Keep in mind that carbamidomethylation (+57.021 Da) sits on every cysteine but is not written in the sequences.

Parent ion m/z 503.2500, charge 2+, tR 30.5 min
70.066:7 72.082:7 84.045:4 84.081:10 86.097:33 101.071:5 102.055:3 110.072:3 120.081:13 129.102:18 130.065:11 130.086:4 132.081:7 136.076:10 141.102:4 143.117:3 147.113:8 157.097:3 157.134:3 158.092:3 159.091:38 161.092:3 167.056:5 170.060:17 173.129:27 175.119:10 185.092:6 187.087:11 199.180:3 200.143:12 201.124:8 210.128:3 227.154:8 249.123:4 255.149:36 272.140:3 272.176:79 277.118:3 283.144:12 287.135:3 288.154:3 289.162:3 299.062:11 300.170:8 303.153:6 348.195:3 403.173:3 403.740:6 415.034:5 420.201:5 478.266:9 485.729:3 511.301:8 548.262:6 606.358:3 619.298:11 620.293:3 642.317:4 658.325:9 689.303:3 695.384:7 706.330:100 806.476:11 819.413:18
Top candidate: WISAQMNR, almost certain
Modified residues: none | Formula: C43H68N14O12S | Calculated monoisotopic mass: 1004.4862 Da | Mass error: -0.7 ppm | Matched intensity: 53% | Bond coverage: 7 of 7
Ion assignments:
70.066 7 n/a
72.082 7 n/a
84.045 4 Q-NH3 immonium
84.081 10 n/a
86.097 33 L/I immonium
101.071 5 Q immonium
102.055 3 n/a
110.072 3 n/a
120.081 13 n/a
129.102 18 n/a
130.065 11 n/a
130.086 4 n/a
132.081 7 n/a
136.076 10 n/a
141.102 4 n/a
143.117 3 n/a
147.113 8 n/a
157.097 3 n/a
157.134 3 n/a
158.092 3 y1-NH3
159.091 38 W immonium
161.092 3 n/a
167.056 5 n/a
170.060 17 n/a
173.129 27 int. IS-CO
175.119 10 y1
185.092 6 n/a
187.087 11 n/a
199.180 3 n/a
200.143 12 n/a
201.124 8 int. IS
210.128 3 n/a
227.154 8 n/a
249.123 4 n/a
255.149 36 n/a
272.140 3 n/a
272.176 79 a2
277.118 3 n/a
283.144 12 n/a
287.135 3 int. SAQ
288.154 3 n/a
289.162 3 y2
299.062 11 n/a
300.170 8 b2
303.153 6 n/a
348.195 3 n/a
403.173 3 y3-NH3
403.740 6 n/a
415.034 5 n/a
420.201 5 y3
478.266 9 n/a
485.729 3 n/a
511.301 8 n/a
548.262 6 y4
606.358 3 n/a
619.298 11 y5
620.293 3 n/a
642.317 4 n/a
658.325 9 n/a
689.303 3 y6-NH3
695.384 7 n/a
706.330 100 y6
806.476 11 n/a
819.413 18 y7

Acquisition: Sample conditions: organism: Frankia alni; strain: ACN14a. The proteins were cleaved with trypsin. The peptides were measured on Q Exactive HF.